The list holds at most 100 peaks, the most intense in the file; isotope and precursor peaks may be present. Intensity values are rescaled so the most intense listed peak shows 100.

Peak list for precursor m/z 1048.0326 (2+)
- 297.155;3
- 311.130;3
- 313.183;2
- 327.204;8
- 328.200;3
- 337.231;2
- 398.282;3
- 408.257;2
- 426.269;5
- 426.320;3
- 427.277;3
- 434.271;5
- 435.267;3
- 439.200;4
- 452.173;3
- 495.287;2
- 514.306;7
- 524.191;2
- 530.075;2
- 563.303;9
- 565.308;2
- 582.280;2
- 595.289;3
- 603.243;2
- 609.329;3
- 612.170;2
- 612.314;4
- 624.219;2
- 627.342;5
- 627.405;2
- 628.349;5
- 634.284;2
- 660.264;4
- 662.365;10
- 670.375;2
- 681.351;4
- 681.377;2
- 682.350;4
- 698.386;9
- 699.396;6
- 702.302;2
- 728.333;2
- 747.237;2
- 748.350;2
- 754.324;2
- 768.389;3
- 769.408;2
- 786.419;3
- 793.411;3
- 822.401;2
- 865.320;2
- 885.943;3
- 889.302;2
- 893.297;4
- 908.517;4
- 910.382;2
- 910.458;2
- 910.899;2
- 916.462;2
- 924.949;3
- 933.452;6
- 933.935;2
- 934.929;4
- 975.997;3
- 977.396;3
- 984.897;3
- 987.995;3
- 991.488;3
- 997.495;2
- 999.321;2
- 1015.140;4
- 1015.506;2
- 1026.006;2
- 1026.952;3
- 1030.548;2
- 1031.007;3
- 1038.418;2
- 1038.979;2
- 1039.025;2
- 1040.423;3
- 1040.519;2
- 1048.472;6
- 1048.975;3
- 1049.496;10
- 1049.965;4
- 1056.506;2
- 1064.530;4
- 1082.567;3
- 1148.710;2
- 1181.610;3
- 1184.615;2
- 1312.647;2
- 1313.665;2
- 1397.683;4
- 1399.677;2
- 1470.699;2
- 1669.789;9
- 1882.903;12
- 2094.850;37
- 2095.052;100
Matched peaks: 563.303 y5, 662.365 y6, 793.411 y7, 1181.610 y11, 1397.683 y13, 1669.789 y16, 1882.903 y18, 991.488 y19++, 327.204 b3, 426.269 b4, 627.342 b6, 698.386 b7, 1015.506 b10, 933.452 y18-NH3++, 408.257 b4-H2O, 495.287 b5-H2O, 609.329 b6-H2O, 681.351 b7-NH3, 768.389 b8-NH3, 997.495 b10-H2O, 1039.025 parent-H2O++, 2095.052 parent
Assignment: LVNVSNASETSSLMVESVTK, high
Monoisotopic mass: 2094.0515 Da
Precursor mass error: -0.4 ppm
Intensity explained: 44%
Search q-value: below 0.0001
Observed mass: 2094.051 Da
Order not fixed by the main ion series: S5-N6, S8-E9, S11-L13, E16-K20

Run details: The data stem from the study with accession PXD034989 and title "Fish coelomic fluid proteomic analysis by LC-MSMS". Digestion protease: trypsin. The data come from timsTOF Pro.